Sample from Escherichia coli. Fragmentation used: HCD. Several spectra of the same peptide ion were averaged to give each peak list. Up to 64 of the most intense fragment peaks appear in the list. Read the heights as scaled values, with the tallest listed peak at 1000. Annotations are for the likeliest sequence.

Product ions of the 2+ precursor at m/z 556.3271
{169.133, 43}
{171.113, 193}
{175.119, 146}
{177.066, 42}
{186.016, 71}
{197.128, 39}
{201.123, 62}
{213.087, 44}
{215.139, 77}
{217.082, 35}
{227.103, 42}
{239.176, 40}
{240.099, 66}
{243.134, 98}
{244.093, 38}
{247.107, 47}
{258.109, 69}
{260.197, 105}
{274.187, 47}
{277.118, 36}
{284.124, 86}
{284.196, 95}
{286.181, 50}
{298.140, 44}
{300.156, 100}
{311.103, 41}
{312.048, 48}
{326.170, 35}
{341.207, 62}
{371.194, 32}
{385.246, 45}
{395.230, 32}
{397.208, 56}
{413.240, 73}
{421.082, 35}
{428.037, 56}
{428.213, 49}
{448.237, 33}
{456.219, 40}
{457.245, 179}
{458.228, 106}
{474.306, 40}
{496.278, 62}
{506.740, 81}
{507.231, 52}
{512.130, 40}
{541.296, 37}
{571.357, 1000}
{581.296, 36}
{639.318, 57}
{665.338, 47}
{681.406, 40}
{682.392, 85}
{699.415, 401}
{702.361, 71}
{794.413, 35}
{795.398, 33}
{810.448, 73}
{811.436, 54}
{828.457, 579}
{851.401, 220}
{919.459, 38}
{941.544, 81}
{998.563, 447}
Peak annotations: 571.357 -> y5, 828.457 -> y7, 998.563 -> y9, 699.415 -> y6, 171.113 -> b2, 175.119 -> y1, 300.156 -> internal-GIE, 243.134 -> internal-IE, 284.196 -> b3, 682.392 -> y6-NH3, 941.544 -> y8, 215.139 -> internal-IE-CO, 413.240 -> b4, 810.448 -> y7-H2O, 258.109 -> internal-EQ, 240.099 -> internal-EQ-H2O, 201.123 -> internal-SL, 341.207 -> y6-H2O++, 811.436 -> y7-NH3, 286.181 -> y5++, 428.213 -> internal-GIEQ, 274.187 -> y2, 385.246 -> a4, 681.406 -> y6-H2O, 474.306 -> y4, 541.296 -> b5, 395.230 -> b4-H2O, 371.194 -> internal-IEQ
Proposed peptide: IGIEQPSLVR 99%
Modifications: none; Formula: C49H86N14O15; Cleavages seen: 8 of 9; From protein: Transcriptional regulator SlyA (slyA, P0A8W2); Order taken from the database: S7-L8